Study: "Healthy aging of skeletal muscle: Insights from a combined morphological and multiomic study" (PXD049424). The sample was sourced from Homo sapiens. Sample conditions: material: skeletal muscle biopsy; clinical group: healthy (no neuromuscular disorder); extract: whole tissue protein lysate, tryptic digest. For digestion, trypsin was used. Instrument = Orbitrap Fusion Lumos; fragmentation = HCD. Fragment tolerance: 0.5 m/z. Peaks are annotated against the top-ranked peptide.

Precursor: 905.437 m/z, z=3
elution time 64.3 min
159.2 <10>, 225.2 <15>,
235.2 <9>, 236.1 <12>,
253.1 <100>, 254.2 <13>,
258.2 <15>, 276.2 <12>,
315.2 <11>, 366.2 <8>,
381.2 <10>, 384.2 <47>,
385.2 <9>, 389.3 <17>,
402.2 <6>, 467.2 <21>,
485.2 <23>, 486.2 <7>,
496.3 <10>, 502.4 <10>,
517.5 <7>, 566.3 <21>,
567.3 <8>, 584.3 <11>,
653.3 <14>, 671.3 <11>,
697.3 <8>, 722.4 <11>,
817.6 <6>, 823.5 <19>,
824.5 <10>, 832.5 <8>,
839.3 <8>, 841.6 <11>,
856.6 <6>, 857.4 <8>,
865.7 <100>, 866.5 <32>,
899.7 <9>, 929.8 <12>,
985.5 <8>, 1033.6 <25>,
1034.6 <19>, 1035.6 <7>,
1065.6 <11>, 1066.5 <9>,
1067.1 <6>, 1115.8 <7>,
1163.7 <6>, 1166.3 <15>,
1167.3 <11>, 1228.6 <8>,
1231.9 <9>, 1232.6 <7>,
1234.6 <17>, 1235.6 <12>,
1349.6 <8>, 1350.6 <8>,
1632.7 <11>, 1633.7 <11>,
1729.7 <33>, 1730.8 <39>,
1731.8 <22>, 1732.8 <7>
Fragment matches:
276.2,y2 +EK
389.3,y3 +L
502.4,y4 +L
722.4,y6 +GY
823.5,y7 +T
1033.6,y9 +PI
517.5,y9++
1234.6,y12 +GGS
1349.6,y13 +D
1632.7,y16 +PAD
1729.7,y17 +P
865.7,y17++
929.8,y18++ +K
1115.8,y21++ +VSW
1166.3,y22++ +T
1231.9,y23++ +M
253.1,b2 +DH
384.2,b3 +M
485.2,b4 +T
584.3,b5 +V
671.3,b6 +S
857.4,b7 +W
985.5,b8 +K
841.6,b16++
1163.7,b22++
258.2,y2-H2O
856.6,y17-H2O++
235.2,b2-H2O
366.2,b3-H2O
467.2,b4-H2O
566.3,b5-H2O
653.3,b6-H2O
839.3,b7-H2O
1232.6,b11-H2O
832.5,b16-H2O++
225.2,a2
899.7,precursor-H2O+++
159.2,W immonium
385.2,b3 isotope
486.2,b4 isotope
567.3,b5-H2O isotope
824.5,y7 isotope
1034.6,y9 isotope
1235.6,y12 isotope
1350.6,y13 isotope
1633.7,y16 isotope
1730.8,y17 isotope
Peptide matches:
1. DHMTVSWKPPADDGGSPITGYLLEK [90%]
Theoretical neutral mass: 2713.3058 Da
Matched intensity: 81%
Bonds covered: 16 of 24
Protein: Titin (TTN, Q8WZ42)
Protein positions: 20429-20453
Neutral mass: 2713.289 Da
Order not shown by the fragments: D1-H2, P10-D12, G14-S16, P17-I18, G20-Y21, E24-K25